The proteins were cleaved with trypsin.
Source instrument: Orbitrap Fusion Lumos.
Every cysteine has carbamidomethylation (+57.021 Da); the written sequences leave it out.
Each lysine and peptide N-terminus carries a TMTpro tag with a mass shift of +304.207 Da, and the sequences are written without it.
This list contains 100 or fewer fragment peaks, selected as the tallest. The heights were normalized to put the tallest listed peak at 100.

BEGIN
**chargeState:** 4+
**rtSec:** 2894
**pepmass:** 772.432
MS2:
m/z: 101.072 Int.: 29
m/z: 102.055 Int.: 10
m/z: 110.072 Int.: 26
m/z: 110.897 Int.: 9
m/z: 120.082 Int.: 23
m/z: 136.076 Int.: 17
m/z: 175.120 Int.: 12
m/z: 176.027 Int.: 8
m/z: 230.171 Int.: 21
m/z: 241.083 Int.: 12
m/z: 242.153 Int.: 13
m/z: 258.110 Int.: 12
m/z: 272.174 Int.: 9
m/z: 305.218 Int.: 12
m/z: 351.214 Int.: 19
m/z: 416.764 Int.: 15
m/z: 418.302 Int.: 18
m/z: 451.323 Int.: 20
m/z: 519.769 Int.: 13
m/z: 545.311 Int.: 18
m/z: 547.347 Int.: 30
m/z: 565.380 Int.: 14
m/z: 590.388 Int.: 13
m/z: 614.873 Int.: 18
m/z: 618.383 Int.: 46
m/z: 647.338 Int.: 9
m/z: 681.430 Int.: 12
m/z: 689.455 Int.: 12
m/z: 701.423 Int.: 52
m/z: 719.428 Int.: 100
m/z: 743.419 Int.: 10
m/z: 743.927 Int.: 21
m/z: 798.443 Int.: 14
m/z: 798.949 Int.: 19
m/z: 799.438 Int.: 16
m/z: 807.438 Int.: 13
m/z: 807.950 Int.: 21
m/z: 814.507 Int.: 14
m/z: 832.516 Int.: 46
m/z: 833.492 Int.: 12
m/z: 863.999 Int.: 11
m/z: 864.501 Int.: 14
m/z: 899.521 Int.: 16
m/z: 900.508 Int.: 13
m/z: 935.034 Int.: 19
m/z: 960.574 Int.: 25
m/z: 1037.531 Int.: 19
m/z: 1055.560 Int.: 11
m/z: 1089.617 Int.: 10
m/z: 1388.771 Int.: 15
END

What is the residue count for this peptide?
Residues: 21.

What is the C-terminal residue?
Arginine (R).

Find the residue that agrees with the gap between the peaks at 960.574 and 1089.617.
Spacing 129.043 -> glutamate (E), residue mass 129.043.

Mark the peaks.
imm(Q) = 101.072 | imm(E) = 102.055 | imm(H) = 110.072 | y1 = 175.120 | internal LQ = 242.153 | internal QE = 258.110 | whole tag = 305.218 | y4-NH3^2+ = 416.764 | b1 = 418.302 | b2 = 547.347 | a3 = 590.388 | y7^2+ = 614.873 | b3 = 618.383 | b4-H2O = 701.423 | b4 = 719.428 | y9^2+ = 743.419 | y10-H2O^2+ = 798.443 | y10-NH3^2+ = 798.949 | b5-H2O = 814.507 | b5 = 832.516 | y11^2+ = 863.999 | y11^2+ M+1 = 864.501 | y12^2+ = 899.521 | y13^2+ = 935.034 | b6 = 960.574 | y15-NH3^2+ = 1055.560 | b7 = 1089.617

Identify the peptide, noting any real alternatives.
1. LEATLQEEAAIQQEHLEELKR (confidence 0.99)

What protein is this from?
Mitochondrial proton/calcium exchanger protein (Letm1, Q9Z2I0), residues 465 to 485.

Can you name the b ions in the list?
b1, b2, b3, b4, b5, b6 and b7.

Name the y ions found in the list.
y1, y7, y9, y11, y12 and y13.